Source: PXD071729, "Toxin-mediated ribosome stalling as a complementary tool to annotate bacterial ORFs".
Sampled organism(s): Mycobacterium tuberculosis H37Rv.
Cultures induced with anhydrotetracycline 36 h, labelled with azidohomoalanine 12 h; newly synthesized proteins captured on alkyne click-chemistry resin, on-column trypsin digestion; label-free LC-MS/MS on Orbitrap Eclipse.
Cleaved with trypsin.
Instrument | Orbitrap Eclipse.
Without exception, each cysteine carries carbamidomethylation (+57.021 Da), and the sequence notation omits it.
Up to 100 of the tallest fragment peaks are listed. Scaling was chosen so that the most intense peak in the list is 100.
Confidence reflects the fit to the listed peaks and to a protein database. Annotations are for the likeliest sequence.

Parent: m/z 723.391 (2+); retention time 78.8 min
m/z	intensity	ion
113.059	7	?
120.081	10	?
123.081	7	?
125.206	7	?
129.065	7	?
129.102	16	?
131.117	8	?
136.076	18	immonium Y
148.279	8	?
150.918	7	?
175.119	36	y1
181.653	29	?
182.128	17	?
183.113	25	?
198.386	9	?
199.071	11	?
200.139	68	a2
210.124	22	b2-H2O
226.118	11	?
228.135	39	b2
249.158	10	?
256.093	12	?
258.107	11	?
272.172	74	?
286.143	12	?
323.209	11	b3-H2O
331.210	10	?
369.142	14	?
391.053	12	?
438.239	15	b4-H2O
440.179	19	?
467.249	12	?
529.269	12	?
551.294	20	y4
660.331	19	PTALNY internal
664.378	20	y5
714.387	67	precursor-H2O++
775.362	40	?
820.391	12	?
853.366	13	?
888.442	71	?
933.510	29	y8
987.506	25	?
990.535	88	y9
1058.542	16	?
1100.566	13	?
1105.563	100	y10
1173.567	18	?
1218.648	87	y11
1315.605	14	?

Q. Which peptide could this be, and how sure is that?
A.
* QVIDGPTALNYVR	99%

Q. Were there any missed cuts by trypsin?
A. None present.

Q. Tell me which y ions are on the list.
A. y1, y4, y5, y8, y9, y10 and y11.

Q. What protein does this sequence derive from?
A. Conserved protein (Rv0822c, I6WZI4), residues 386 to 398.

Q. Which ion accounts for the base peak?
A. That peak, m/z 1105.563, is y10: the last 10 residues (DGPTALNYVR), charge 1+.